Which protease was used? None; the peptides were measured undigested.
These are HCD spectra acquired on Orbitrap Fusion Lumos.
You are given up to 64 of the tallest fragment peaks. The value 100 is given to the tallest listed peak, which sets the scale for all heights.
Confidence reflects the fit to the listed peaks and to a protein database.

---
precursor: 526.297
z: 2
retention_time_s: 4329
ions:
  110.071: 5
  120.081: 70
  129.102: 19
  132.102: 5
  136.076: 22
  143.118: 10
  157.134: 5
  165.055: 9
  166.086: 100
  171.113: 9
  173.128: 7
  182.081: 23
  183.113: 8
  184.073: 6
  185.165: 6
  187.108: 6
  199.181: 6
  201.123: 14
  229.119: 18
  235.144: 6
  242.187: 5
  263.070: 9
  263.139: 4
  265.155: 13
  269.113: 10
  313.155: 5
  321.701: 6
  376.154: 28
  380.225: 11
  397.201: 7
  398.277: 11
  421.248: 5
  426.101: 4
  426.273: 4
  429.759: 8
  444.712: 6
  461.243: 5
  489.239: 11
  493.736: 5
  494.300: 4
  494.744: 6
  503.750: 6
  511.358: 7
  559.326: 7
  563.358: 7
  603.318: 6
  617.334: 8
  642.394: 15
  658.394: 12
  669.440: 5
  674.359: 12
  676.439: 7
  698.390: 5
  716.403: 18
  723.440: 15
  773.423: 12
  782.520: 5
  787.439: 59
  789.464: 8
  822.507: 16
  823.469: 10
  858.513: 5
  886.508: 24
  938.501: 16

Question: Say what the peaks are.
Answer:
- 166.086: y1
- 265.155: y2
- 563.358: y5
- 676.439: y6
- 823.469: y7
- 938.501: y8
- 229.119: b2
- 376.154: b3
- 489.239: b4
- 617.334: b5
- 716.403: b6
- 787.439: b7
- 886.508: b8
- 461.243: y8-17^2+
- 698.390: b6-18
- 723.440: b7-64
- 822.507: b8-64
- 201.123: a2
- 858.513: a8
- 494.300: precursor-64^2+
- 143.118: int(VA-28)
- 171.113: int(VA)
- 242.187: int(LK)
- 263.070: int(DM[Oxidation])
- 398.277: int(KVAV)
- 120.081: imm F

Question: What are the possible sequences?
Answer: LDM[Oxidation]LKVAVF, probability 99%

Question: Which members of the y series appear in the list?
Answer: y1, y2, y5, y6, y7 and y8.

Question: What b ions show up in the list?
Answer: b2, b3, b4, b5, b6, b7 and b8.

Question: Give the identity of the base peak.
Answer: The peak at m/z 166.086 comes from y1, that is, the last residue (F), charge 1+.

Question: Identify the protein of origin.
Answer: Piezo-type mechanosensitive ion channel component 1 (PIEZO1, Q92508), residues 1155 to 1163.